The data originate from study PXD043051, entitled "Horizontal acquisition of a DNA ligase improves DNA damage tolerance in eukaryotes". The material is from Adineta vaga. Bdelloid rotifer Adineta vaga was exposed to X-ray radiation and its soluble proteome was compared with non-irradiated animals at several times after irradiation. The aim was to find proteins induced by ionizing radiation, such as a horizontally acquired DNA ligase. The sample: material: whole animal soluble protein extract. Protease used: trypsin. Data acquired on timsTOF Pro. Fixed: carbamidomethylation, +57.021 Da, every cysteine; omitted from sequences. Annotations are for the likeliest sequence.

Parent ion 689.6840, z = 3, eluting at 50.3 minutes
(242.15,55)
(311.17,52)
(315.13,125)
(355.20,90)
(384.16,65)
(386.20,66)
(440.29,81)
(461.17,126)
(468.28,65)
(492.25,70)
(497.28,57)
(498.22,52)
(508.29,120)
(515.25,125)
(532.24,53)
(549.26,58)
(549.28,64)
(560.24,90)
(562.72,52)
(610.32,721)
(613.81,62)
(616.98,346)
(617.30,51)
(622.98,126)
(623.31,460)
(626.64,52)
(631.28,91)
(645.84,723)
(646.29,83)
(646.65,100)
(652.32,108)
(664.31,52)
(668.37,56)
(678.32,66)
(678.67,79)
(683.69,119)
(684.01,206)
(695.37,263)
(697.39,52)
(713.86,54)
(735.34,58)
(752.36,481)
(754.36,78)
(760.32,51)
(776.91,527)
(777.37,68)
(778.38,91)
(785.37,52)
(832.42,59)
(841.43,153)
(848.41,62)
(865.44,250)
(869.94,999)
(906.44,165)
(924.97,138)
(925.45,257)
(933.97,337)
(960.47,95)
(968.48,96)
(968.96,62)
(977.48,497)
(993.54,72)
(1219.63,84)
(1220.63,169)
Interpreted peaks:
y15^2 869.94
y11^2 645.84
y10^2 610.32
y13^2 776.91
y17^2 977.48
y6 752.36
y5 623.31
y16^2 933.97
y12^2 695.37
y16-NH3^2 925.45
y7 865.44
p-NH3^3 684.01
y14^2 841.43
y16-H2O^2 924.97
y16^3 622.98
internal QGE 315.13
b5 515.25
y4 508.29
p-H2O^3 683.69
y17-H2O^2 968.48
internal PEK 355.20
y10 1219.63
y8 993.54
b7 777.37
b4 386.20
b6 678.32
internal PEKI 468.28
b8 848.41
y17-NH3^2 968.96
y14-H2O^2 832.42
y6-NH3 735.34
y8^2 497.28
b13-H2O^2 713.86
b3-H2O 311.17
b5-NH3 498.22
Call: LSQGEYVAPEKIEDVYAR - 0.99
Modified residues: none | Formula: C92H143N23O31 | Bonds covered: 13 of 17 | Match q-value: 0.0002